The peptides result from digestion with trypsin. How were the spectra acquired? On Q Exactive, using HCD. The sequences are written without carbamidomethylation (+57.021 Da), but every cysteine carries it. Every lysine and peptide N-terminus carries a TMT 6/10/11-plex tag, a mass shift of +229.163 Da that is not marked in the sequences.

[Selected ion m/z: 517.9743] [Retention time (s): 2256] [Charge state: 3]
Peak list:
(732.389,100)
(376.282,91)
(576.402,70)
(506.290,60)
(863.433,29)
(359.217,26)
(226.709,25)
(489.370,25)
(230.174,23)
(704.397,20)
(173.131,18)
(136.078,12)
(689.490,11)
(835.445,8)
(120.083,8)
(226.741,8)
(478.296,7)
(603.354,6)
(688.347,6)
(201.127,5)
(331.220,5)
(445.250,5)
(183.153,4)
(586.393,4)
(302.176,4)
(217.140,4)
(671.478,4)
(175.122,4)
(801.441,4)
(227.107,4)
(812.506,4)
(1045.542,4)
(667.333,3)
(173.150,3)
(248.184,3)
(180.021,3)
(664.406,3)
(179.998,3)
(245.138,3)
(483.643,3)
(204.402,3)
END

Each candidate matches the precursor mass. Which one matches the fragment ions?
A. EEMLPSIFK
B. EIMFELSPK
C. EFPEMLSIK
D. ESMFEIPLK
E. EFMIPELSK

Option: C; peptide: EFPEMLSIK. b and y ions with a match: 3 for A, 3 for B, 8 for C, 4 for D and 4 for E.

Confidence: 0.99
Ions assigned: 732.389 (b4), 376.282 (y1), 576.402 (y3), 506.290 (b2), 863.433 (b5), 359.217 (b1), 489.370 (y2), 230.174 (cleaved tag), 704.397 (a4), 173.131 (int LS-CO), 689.490 (y4), 835.445 (a5), 120.083 (imm(F)), 478.296 (a2), 201.127 (int LS), 331.220 (a1), 445.250 (int MLSI), 217.140 (int ML-CO), 671.478 (y4-H2O), 227.107 (int PE), 1045.542 (b7-H2O), 245.138 (int ML)